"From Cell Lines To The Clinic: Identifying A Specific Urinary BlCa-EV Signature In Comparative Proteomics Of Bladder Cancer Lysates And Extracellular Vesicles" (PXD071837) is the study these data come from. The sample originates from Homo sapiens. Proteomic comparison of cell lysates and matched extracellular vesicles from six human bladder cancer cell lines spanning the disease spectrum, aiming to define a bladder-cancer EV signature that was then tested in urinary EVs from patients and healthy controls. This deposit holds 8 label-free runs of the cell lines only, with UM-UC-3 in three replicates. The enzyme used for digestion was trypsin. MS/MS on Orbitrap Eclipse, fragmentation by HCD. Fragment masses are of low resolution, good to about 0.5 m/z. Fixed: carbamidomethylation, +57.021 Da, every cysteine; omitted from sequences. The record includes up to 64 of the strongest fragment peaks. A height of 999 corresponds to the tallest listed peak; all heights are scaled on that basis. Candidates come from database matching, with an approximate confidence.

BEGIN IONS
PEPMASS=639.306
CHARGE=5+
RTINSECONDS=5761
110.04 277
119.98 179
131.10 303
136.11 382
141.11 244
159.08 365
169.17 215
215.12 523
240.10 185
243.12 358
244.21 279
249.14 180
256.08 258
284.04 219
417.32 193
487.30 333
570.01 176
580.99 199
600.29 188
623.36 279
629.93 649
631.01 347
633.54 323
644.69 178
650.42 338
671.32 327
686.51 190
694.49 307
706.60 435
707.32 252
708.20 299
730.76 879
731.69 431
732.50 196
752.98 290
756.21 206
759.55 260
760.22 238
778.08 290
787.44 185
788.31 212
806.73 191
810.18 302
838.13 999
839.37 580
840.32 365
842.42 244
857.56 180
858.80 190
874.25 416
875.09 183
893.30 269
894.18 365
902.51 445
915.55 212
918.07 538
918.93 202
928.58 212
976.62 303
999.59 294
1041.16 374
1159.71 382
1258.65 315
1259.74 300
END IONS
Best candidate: ASDPAAYVSHLPVHQDGSCN(deam)GLQHYAALGR [probable, 85%]; ASDPAAYVSHLPVHQ(deam)DGSCNGLQHYAALGR [outside chance, 5%]
Localization is not certain.
Elemental formula: C137H206N42O45S | Calculated mass: 3191.4843 Da | Explained intensity: 31% | Protein match: DNA-directed RNA polymerase, mitochondrial (POLRMT, O00411) | Location: 907-936 | Organism: Homo sapiens | Precursor neutral mass: 3191.494 Da | Stretches of unproven order: A1-S2, D3-A5, Y7-V8, S9-H10, P12-H14, G17-L22, A26-R30
Peak annotations, taking the likeliest candidate: {"immonium H": 110.04, "a2": 131.10, "immonium Y": 136.11, "b2-H2O": 141.11, "b2": 159.08, "b3-H2O": 256.08, "y5": 487.30, "y6": 650.42, "y19 3+": 694.49, "y14 2+": 752.98, "b22 3+": 760.22, "y7": 787.44, "y22 3+": 806.73, "y15 2+": 810.18, "y16 2+": 874.25, "y24 3+": 894.18, "y8": 915.55, "y25 3+": 918.07, "b10": 999.59, "y19 2+": 1041.16}